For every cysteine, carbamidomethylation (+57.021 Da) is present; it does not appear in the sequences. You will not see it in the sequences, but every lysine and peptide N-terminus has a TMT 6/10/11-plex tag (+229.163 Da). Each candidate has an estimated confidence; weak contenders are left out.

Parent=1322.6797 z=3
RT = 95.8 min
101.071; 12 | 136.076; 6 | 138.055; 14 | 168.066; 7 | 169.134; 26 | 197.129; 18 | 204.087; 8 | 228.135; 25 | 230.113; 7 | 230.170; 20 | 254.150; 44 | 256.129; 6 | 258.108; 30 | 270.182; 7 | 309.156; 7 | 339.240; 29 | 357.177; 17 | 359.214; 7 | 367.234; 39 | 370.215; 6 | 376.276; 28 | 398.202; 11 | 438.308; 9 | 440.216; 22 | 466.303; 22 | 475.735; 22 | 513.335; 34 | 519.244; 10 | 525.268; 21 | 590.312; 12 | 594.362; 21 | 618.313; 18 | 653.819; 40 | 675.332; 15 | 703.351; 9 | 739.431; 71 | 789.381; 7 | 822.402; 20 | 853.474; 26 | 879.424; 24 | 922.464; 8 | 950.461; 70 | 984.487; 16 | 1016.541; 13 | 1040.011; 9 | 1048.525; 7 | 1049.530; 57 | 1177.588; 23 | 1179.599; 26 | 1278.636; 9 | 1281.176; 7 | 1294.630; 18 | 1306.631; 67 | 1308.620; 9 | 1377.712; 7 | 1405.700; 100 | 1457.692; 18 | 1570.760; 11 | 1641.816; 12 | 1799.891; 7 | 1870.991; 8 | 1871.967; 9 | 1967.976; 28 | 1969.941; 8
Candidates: {"ECVGFGAVQEVPVGLVQPASAALYDYYNPEHK": "confident, 99%"}
Modified residues: only the fixed ones
Elemental formula: C175[13C]8H275N41[15N]2O53S
Monoisotopic mass: 3965.0075 Da
Precursor mass error: +2.5 ppm
Matched intensity: 82%
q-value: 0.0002
Taxon: Canis lupus
Observed mass: 3965.017 Da
Order not fixed by the main ion series: P12-V16, P18-A19, S20-A21, A22-L23, P29-E30
Identified fragments: Q immonium 101.071; Y immonium 136.076; internal VP-CO 169.134; internal VP 197.129; internal VQ 228.135; internal ASA 230.113; tag ion 230.170; internal PVG 254.150; internal PAS 256.129; internal QE 258.108; internal VGL 270.182; internal VQE 357.177; b1 359.214; internal PVGL 367.234; y4^2 370.215; y1 376.276; internal PASAA 398.202; internal PVGLV 466.303; y2 513.335; b2 519.244; internal PVGLVQ 594.362; b3 618.313; b4 675.332; y4 739.431; b5 822.402; y5 853.474; b6 879.424; a7 922.464; b7 950.461; y15^2 984.487; y6 1016.541; y16-NH3^2 1040.011; y16^2 1048.525; b8 1049.530; b9 1177.588; y7 1179.599; a10 1278.636; y21^2 1281.176; y8 1294.630; b10 1306.631; a11 1377.712; b11 1405.700; y9 1457.692; y11 1641.816; y13 1799.891; b16 1870.991; y15 1967.976

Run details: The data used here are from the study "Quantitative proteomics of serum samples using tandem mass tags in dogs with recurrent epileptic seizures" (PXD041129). The sample comes from Canis lupus. The sample: material: serum. Enzymatic digestion was performed using trypsin. The instrument used was Q Exactive.